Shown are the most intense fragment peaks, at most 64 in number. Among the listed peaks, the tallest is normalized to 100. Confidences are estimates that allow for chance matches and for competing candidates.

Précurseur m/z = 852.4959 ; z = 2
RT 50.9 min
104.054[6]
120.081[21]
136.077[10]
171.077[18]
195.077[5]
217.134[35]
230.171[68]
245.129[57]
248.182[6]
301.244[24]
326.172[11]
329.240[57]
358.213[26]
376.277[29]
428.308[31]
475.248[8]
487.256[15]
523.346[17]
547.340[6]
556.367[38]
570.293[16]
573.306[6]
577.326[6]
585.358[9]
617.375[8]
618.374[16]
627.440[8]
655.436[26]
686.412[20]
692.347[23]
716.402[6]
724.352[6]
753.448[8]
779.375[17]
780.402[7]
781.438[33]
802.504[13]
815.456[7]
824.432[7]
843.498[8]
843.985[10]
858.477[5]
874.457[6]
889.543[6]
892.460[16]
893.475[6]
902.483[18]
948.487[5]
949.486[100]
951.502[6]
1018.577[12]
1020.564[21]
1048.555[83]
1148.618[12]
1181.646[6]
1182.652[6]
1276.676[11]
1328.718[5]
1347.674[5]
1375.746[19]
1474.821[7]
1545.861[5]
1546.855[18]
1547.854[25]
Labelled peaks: 120.08 -> F immonium, 136.08 -> Y immonium, 230.17 -> whole tag, 301.24 -> a1+, 329.24 -> b1+, 376.28 -> y1+, 428.31 -> b2+, 523.35 -> y2+, 556.37 -> b3+, 627.44 -> a4+, 655.44 -> b4+, 686.41 -> y3+, 802.50 -> b5+, 815.46 -> y4+, 843.50 -> precursor-H2O++, 843.99 -> precursor-NH3++, 889.54 -> b6+, 902.48 -> y5+, 1018.58 -> b7+, 1148.62 -> y7+, 1181.65 -> b8+, 1182.65 -> b8+ M+1, 1276.68 -> y8+, 1328.72 -> b9+, 1375.75 -> y9+
ID: (tmt)-VVQVFSEYFK(tmt) (prob. 0.99)
Modified residues: a TMT 6/10/11-plex tag on the N-terminus and a TMT 6/10/11-plex tag on K10
Molecular formula: C77[13C]8H128N14[15N]2O20
Calculated monoisotopic mass: 1702.9700 Da
Precursor mass error: +4.3 ppm
Intensity explained: 42%
Backbone bonds with an ion: 9 of 9
Protein: AP-1 complex subunit mu-1 (Ap1m1, Q32Q06)
Taxon: Rattus norvegicus
Order not fixed by the main ion series: none

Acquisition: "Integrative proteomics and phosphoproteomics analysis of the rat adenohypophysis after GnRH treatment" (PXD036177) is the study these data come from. Taxonomy: Rattus norvegicus. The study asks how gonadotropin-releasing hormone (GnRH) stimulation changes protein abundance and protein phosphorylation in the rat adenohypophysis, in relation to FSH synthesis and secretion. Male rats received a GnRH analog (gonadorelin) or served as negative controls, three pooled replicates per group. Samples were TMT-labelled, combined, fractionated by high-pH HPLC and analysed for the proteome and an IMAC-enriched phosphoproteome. Recorded for this sample: material: adenohypophysis; multiplexed conditions: negative control and GnRH (gonadorelin) treated. The proteins had been digested by trypsin. Instrument used: Q Exactive HF. Fragmentation used: HCD.